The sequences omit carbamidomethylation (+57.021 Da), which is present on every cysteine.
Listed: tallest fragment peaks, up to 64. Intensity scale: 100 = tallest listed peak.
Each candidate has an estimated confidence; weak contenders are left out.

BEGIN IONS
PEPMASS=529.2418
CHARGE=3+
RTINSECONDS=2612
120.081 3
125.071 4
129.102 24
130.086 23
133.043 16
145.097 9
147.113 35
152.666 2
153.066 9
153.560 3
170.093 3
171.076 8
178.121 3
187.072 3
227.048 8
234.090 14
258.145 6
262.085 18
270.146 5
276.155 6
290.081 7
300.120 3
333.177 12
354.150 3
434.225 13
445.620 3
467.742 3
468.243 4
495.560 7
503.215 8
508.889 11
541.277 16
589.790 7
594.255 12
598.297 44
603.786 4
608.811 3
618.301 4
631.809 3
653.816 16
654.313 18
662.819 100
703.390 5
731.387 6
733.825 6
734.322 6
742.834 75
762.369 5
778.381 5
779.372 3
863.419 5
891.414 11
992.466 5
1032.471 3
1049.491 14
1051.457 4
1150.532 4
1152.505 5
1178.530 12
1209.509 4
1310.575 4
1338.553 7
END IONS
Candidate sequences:
1. TCENFRALCTGEK	secure
Modifications: only the fixed ones
Formula: C64H104N20O23S2
Theoretical neutral mass: 1584.7025 Da
Bonds covered: 11 of 12
Protein's organism: Trichoplusia ni
Measured neutral mass: 1584.704 Da
Order not shown by the fragments: A7-L8
Assigned peaks: y11 2+ at 662.82; y12 2+ at 742.83; y10 2+ at 598.30; y1 at 147.11; y1-H2O at 129.10; y1-NH3 at 130.09; y11-NH3 2+ at 654.31; b2 at 262.09; y11-H2O 2+ at 653.82; y9 2+ at 541.28; imm. C(cam) at 133.04; a2 at 234.09; y4 at 434.23; y3 at 333.18; y5 at 594.26; CE internal at 290.08; y12 3+ at 495.56; y10-NH3 2+ at 589.79; y2-H2O at 258.15; y12-NH3 2+ at 734.32; y12-H2O 2+ at 733.83; y2 at 276.16; y7 at 778.38; b8 at 992.47; b11 at 1310.58; y8 2+ at 467.74; GE internal at 187.07; imm. F at 120.08

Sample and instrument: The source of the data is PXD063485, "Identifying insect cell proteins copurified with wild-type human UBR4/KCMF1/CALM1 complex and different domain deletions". Material from Trichoplusia ni was analysed. Recorded for this sample: strain: High Five cells; material: purified recombinant human UBR4/KCMF1/CALM1 complex with copurified insect proteins; extract: HisTrap affinity and size-exclusion purification. Digestion was done with trypsin. The mass spectrometer used was Orbitrap Exploris 480, with HCD as the fragmentation method.